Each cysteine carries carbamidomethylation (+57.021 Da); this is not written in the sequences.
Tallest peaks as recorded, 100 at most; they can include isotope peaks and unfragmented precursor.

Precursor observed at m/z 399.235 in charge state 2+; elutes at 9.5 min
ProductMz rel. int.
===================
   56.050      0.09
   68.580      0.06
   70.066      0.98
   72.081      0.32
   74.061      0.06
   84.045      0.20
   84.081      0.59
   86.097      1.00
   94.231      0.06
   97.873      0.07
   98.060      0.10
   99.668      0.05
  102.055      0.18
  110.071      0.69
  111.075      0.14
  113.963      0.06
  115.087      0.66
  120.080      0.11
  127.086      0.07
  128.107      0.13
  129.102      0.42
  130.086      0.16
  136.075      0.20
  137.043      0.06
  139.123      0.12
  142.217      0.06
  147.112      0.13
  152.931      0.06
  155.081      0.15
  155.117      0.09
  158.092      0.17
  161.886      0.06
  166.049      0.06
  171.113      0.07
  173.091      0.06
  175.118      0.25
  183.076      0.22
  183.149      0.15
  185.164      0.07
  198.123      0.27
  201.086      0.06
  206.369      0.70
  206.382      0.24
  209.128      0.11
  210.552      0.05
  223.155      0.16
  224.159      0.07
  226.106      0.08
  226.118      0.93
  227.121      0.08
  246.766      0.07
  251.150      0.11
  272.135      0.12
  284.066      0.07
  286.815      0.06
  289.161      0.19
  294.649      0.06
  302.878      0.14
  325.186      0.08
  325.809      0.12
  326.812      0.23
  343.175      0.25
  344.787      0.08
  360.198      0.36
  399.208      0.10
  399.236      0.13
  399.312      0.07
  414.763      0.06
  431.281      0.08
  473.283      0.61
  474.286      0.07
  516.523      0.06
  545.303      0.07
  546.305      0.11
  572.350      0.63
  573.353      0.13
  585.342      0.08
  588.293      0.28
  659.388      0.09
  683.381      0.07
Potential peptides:
1) (+26.02)-AQVLAGGR (0.90)
Calculated monoisotopic mass: 796.4555 Da
Explained intensity: 45%
Cleavages seen: 6 of 7
Protein match: Succinate--CoA ligase [ADP-forming] subunit beta, mitochondrial (Sucla2, Q9Z2I9)
Location: 99-106
Neutral mass: 796.455 Da
Peaks accounted for: 175.12: y1, 289.16: y3, 360.20: y4, 473.28: y5, 572.35: y6, 98.06: b1, 226.12: b2, 325.19: b3, 158.09: y1-NH3, 272.14: y3-NH3, 343.18: y4-NH3, 683.38: y7-NH3, 70.07: a1, 198.12: a2, 399.24: p++, 72.08: Imm-V, 84.05: Imm-Q-NH3, 86.10: Imm-L/I, 227.12: b2 iso1, 474.29: y5 iso1, 573.35: y6 iso1

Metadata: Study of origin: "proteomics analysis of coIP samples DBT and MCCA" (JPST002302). organism=Mus musculus. The sample: genotype: wild type; treatment: IgG control pull-down. The peptides result from digestion with trypsin. Which instrument and fragmentation? Q Exactive and HCD.